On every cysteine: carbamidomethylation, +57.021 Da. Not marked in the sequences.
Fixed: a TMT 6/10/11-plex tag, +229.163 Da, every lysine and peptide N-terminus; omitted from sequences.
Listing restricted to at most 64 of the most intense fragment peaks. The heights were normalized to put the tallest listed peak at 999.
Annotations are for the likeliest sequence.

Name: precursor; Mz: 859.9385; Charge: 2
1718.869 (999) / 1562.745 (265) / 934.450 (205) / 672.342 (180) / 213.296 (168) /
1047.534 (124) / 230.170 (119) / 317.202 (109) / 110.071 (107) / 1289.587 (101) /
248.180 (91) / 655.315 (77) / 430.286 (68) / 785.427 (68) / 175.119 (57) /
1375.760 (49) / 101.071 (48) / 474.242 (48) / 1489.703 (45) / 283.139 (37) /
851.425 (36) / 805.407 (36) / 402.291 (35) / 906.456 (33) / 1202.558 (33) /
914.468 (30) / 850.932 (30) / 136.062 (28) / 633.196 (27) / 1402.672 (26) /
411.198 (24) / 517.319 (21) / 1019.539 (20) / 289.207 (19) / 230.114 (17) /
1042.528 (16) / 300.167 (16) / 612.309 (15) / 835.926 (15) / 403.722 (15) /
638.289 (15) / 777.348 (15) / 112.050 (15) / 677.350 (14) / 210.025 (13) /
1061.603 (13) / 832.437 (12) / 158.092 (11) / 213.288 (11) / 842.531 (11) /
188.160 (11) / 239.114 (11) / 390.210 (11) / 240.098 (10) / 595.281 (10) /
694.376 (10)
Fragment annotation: 175.119 y(1); 390.210 y(3); 672.342 y(6); 785.427 y(7); 914.468 y(8); 1042.528 y(9); 1202.558 y(10); 1289.587 y(11); 1402.672 y(12); 317.202 b(1); 430.286 b(2); 517.319 b(3); 677.350 b(4); 805.407 b(5); 934.450 b(6); 1047.534 b(7); 158.092 y(1)-17; 655.315 y(6)-17; 289.207 a(1); 402.291 a(2); 906.456 a(6); 1019.539 a(7); 850.932 p-18^2+; 851.425 p-17^2+; 1718.869 p; 283.139 internal PGQ; 411.198 internal PGQQ; 101.071 Q immonium; 230.170 tag ion
Leading candidate: SISCQEIPGQQSR
Match probability: 99%
Chemical formula: C67[13C]4H120N21[15N]O25S | Error: +0.2 ppm | Cleavages seen: 9 of 12 | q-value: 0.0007 | Species: Homo sapiens | Order not fixed by the main ion series: P8-Q10, Q11-S12

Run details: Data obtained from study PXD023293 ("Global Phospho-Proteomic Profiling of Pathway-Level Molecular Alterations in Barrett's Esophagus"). The sample under study is from Homo sapiens. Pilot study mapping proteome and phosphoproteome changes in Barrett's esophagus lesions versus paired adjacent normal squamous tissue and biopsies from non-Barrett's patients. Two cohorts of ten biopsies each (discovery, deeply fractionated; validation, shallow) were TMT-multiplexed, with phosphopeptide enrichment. Recorded for this sample: material: esophageal biopsy; multiplexed: Barrett's esophagus, paired adjacent normal and non-Barrett's control biopsies. Proteins were subjected to digestion with trypsin. Acquisition was done on Q Exactive HF-X. These are deconvoluted peaks, so an ion of higher charge, the precursor included, can appear at its 1+ m/z.